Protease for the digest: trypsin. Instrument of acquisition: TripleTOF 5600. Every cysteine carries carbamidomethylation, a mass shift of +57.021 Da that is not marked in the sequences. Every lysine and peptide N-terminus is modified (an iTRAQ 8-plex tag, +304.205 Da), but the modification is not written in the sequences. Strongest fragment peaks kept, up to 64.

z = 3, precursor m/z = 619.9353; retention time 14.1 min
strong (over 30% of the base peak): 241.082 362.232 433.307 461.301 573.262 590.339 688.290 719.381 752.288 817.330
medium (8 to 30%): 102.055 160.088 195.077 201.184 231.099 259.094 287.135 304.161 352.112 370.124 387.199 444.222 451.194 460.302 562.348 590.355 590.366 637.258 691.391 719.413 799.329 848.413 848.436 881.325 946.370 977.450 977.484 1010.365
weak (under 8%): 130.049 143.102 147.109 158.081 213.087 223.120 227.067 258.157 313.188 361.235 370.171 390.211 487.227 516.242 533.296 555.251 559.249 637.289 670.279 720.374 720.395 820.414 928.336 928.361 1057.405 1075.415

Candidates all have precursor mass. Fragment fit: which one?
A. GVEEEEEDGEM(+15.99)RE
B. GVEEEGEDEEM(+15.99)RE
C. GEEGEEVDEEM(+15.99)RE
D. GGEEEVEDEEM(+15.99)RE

The answer is GVEEEEEDGEM(+15.99)RE, option A. Count the b and y ions that match: 12 for A, 8 for B, 3 for C and 3 for D.

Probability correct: 0.99
Peak annotations:
- 102.055: imm E
- 130.049: y1-H2O+
- 241.082: int EE-H2O
- 259.094: int EE
- 287.135: y2-NH3+
- 304.161: y2+
- 362.232: b1+
- 387.199: y3-CH4SO+
- 433.307: a2+
- 451.194: y3+
- 461.301: b2+
- 516.242: y4-CH4SO+
- 562.348: a3+
- 573.262: y5-CH4SO+
- 590.339: b3+
- 637.258: y5+
- 688.290: y6-CH4SO+
- 691.391: a4+
- 719.381: b4+
- 752.288: y6+
- 817.330: y7-CH4SO+
- 848.436: b5+
- 881.325: y7+
- 946.370: y8-CH4SO+
- 977.484: b6+
- 1010.365: y8+
- 1075.415: y9-CH4SO+